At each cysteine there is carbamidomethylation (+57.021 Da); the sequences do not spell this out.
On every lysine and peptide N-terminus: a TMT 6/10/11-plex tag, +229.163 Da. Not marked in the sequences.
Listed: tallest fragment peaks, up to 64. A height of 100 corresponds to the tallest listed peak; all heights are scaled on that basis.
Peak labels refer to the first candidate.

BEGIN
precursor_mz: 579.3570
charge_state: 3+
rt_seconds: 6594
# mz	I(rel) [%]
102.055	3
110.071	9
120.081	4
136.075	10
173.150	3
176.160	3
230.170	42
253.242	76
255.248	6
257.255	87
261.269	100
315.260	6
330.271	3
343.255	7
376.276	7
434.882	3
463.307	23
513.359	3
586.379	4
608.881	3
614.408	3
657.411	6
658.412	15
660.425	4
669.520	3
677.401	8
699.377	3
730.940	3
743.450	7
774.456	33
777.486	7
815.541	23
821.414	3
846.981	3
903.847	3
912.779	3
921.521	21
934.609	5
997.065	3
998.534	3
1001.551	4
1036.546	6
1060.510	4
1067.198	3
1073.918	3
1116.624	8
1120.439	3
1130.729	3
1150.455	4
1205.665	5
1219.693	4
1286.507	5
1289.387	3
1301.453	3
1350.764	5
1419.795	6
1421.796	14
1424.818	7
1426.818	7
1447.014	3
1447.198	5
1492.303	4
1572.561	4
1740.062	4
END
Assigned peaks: 230.170 = whole tag; 774.456 = y5+; 815.541 = b3+; 463.307 = y2+; 921.521 = y6+; 677.401 = y4+; 376.276 = y1+; 343.255 = b1+; 315.260 = a1+; 1036.546 = y7+; 120.081 = Imm-F
Suggested sequence: LKDFPVDSK, confident
Molecular formula: C72[13C]12H137N14[15N]3O21
Calculated monoisotopic mass: 1735.0489 Da
Mass error: +0.2 ppm
Share of listed intensity explained: 26%
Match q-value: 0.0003
From protein: UBC core domain-containing protein (MGAL_10B035011, A0A8B6FGE9)
Location: 207-215
Order taken from the database: V6-D7

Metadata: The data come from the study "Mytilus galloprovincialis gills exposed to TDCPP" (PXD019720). The sample under study is from Mytilus galloprovincialis. Digestion of the proteins employed trypsin. Mass spectrometer: LTQ Orbitrap Elite.